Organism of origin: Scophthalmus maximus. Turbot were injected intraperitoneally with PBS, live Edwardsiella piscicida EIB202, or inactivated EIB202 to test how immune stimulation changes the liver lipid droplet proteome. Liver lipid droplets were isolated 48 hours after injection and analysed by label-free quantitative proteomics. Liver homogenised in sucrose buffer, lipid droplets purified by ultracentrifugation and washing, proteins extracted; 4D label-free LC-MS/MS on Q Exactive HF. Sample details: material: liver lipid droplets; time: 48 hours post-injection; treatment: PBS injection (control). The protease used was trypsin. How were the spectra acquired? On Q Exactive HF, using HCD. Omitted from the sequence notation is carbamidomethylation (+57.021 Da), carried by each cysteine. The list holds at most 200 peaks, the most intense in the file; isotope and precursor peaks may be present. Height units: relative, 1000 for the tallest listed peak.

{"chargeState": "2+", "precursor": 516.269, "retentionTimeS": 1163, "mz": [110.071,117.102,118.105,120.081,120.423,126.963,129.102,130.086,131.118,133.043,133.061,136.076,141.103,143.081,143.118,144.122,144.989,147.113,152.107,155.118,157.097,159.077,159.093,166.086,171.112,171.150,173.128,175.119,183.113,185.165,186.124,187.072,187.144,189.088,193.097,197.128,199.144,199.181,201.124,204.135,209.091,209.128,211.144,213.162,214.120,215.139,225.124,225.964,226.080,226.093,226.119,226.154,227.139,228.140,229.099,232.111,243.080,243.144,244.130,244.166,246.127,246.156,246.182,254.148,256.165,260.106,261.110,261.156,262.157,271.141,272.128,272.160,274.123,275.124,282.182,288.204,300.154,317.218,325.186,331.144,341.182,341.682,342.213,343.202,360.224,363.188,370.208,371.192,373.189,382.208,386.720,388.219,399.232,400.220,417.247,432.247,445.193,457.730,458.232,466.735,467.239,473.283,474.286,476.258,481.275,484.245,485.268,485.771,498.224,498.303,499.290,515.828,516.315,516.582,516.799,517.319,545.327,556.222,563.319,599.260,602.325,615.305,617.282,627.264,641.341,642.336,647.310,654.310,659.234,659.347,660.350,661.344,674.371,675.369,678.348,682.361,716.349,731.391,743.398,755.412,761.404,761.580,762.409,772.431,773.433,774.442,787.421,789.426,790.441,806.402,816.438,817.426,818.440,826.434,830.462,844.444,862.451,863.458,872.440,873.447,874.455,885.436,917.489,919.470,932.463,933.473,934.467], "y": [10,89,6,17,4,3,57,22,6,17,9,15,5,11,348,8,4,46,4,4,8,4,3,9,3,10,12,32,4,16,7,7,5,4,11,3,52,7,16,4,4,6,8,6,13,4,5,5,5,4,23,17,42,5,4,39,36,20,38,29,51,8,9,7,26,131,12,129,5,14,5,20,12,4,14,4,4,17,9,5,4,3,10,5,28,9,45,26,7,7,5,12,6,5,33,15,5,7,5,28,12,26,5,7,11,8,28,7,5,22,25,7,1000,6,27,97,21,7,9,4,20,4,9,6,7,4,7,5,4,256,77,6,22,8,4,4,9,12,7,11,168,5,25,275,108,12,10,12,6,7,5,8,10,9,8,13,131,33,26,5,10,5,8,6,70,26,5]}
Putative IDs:
  VCLGENLAR	99%
Modified residues: only the fixed ones | Calculated monoisotopic mass: 1030.5230 Da | Explained intensity: 25% | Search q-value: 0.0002 | Precursor neutral mass: 1030.523 Da
Fragment matches: 175.12 is y1, 246.16 is y2, 473.28 is y4, 602.33 is y5, 659.35 is y6, 772.43 is y7, 386.72 is y7^2, 932.46 is y8, 466.74 is y8^2, 260.11 is b2, 373.19 is b3, 342.21 is y3-NH3, 641.34 is y6-H2O, 755.41 is y7-NH3, 457.73 is y8-H2O^2, 232.11 is a2, 300.15 is int(LGE), 331.14 is int(CLG), 133.04 is imm(C(cam)), 261.11 is b2+i, 458.23 is y8-H2O^2+i, 467.24 is y8^2+i, 474.29 is y4+i, 660.35 is y6+i, 773.43 is y7+i, 774.44 is y7+2i, 933.47 is y8+i